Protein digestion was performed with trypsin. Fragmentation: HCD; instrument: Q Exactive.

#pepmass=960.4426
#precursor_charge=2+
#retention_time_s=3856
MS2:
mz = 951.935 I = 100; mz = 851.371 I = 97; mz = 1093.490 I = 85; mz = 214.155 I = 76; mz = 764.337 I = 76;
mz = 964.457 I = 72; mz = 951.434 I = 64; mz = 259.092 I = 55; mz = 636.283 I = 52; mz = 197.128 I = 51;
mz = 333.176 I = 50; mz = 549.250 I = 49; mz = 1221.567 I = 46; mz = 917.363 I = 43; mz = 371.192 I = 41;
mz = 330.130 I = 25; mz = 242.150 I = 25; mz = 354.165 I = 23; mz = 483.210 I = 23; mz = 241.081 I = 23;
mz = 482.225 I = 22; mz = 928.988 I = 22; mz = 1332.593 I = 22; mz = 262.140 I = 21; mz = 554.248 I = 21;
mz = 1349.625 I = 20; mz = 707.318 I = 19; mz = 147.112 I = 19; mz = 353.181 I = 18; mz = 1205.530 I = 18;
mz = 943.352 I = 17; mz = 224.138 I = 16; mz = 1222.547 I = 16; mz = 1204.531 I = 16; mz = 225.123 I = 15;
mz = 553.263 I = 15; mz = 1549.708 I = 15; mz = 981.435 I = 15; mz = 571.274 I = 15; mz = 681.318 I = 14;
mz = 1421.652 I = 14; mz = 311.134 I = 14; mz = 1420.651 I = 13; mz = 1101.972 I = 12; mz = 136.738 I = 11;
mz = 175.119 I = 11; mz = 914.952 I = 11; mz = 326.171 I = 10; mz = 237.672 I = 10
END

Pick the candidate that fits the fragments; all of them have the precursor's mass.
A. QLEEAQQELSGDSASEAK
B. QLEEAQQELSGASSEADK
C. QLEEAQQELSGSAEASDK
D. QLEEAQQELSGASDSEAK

The answer is B, QLEEAQQELSGASSEADK. The counts of b and y ions that match are 13 for A, 17 for B, 15 for C and 15 for D.

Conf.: 99%
Identified fragments: precursor-NH3++ (951.935), y9+ (851.371), y11+ (1093.490), a2+ (214.155), y8+ (764.337), y10+ (964.457), precursor-H2O++ (951.434), internal-EE (259.092), y6+ (636.283), y3+ (333.176), y5+ (549.250), y12+ (1221.567), b3+ (371.192), internal-EEA (330.130), b2+ (242.150), b3-NH3+ (354.165), b4-NH3+ (483.210), internal-EE-H2O (241.081), b4-H2O+ (482.225), y13-NH3+ (1332.593), y2+ (262.140), b5-NH3+ (554.248), y13+ (1349.625), y7+ (707.318), y1+ (147.112), b3-H2O+ (353.181), y12-NH3+ isotope (1205.530), b2-H2O+ (224.138), y12-NH3+ (1204.531), b2-NH3+ (225.123), b5-H2O+ (553.263), y15+ (1549.708), b5+ (571.274), b6-H2O+ (681.318), y14+ isotope (1421.652), y14+ (1420.651)